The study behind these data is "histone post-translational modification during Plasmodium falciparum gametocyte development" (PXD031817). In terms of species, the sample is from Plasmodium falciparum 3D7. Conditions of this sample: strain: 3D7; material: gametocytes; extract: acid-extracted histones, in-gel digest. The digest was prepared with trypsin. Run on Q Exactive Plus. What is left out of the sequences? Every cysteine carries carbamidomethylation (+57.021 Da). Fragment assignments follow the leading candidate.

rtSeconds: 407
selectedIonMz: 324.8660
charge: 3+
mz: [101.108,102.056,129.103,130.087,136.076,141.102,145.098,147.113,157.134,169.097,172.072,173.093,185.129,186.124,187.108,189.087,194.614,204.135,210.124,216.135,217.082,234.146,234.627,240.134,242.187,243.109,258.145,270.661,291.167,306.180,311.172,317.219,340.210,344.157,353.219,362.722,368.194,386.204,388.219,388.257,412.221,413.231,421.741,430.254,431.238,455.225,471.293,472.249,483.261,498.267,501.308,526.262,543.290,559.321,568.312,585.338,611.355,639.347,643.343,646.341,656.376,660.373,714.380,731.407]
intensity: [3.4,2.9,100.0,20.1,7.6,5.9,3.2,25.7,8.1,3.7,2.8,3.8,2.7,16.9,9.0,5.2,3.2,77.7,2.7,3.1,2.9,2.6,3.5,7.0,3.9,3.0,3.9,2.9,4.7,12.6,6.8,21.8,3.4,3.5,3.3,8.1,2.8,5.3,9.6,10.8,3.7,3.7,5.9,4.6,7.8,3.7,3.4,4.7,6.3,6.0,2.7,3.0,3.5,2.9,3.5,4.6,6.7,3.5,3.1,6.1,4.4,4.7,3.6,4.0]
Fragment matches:
| m/z | ion |
|---|---|
| 147.113 | y1 |
| 204.135 | y2 |
| 317.219 | y3 |
| 388.257 | y4 |
| 559.321 | y6 |
| 660.373 | y7 |
| 731.407 | y8 |
| 430.254 | y9²⁺ |
| 242.187 | b2 |
| 471.293 | b5 |
| 585.338 | b6 |
| 656.376 | b7 |
| 129.103 | y1-H2O |
| 130.087 | y1-NH3 |
| 186.124 | y2-H2O |
| 187.108 | y2-NH3 |
| 643.343 | y7-NH3 |
| 714.380 | y8-NH3 |
| 421.741 | y9-NH3²⁺ |
| 568.312 | b6-NH3 |
| 639.347 | b7-NH3 |
| 145.098 | internal AT-CO |
| 157.134 | internal AI-CO |
| 172.072 | internal GN |
| 173.093 | internal AT |
| 185.129 | internal AI |
| 243.109 | internal GNA |
| 344.157 | internal ATGN |
| 101.108 | Imm-K |
Proposed peptide: IKATGNAIGK
Confidence in the match: 0.99
Modified residues: none
Calculated monoisotopic mass: 971.5764 Da
Error: -0.2 ppm
Cleavages seen: 9 of 9
Precursor neutral mass: 971.576 Da